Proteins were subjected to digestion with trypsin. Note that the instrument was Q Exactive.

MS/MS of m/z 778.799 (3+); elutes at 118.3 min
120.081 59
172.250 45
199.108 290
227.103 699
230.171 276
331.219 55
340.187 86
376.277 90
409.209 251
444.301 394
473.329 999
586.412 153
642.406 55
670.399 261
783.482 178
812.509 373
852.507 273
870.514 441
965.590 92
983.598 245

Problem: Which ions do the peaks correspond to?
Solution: [(199.108, "internal-PE-CO"), (227.103, "internal-PE"), (230.171, "tag ion"), (331.219, "b1"), (340.187, "internal-LPE"), (376.277, "y1"), (444.301, "b2"), (473.329, "y2"), (586.412, "y3"), (642.406, "a4"), (670.399, "b4"), (783.482, "b5"), (812.509, "y5"), (852.507, "b6-H2O"), (870.514, "b6"), (965.590, "b7-H2O"), (983.598, "b7")]

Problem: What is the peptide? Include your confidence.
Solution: [TMT6plex]-TLPEISLPEISLPEIPK[TMT6plex] (confidence 0.99)

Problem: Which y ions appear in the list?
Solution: y1, y2, y3 and y5.